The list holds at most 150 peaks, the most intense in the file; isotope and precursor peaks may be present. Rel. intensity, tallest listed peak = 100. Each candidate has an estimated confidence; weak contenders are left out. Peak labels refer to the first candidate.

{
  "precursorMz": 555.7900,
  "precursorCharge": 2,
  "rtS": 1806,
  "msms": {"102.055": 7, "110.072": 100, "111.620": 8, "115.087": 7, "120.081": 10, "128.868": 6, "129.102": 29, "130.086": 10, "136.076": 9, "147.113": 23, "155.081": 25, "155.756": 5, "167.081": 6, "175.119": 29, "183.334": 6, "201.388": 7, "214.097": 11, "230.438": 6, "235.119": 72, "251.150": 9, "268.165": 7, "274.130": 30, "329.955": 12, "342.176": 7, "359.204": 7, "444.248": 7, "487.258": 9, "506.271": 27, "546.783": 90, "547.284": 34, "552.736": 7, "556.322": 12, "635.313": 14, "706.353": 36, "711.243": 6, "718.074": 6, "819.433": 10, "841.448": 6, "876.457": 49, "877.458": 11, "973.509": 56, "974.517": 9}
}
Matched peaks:
mz,ion
175.119,y1 +R
359.204,y3 +PS
506.271,y4 +F
635.313,y5 +E
706.353,y6 +A
819.433,y7 +I
876.457,y8 +G
973.509,y9 +P
487.258,y9^2
235.119,b2 +HP
342.176,y3-NH3
274.130,b3-H2O
546.783,prec-H2O^2
155.081,int PG
268.165,int PGI
102.055,immonium E
110.072,immonium H
120.081,immonium F
547.284,prec-H2O^2 13C
877.458,y8 13C
974.517,y9 13C
Likeliest peptide: HPGIAEFPSR - confident, 99%
Modifications: none
Backbone bonds with an ion: 8 of 9
Protein match: Fibrinogen alpha chain (FGA, P02671)
Protein positions: 564-573
Protein's organism: Homo sapiens
Precursor neutral mass: 1109.565 Da
Cleavage: one end was not made by the enzyme
Stretches of unproven order: P8-S9

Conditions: The sample was obtained from Homo sapiens. Experimental condition: material: cerebrospinal fluid. Protease: trypsin. Measurements were performed with Q Exactive HF as the instrument.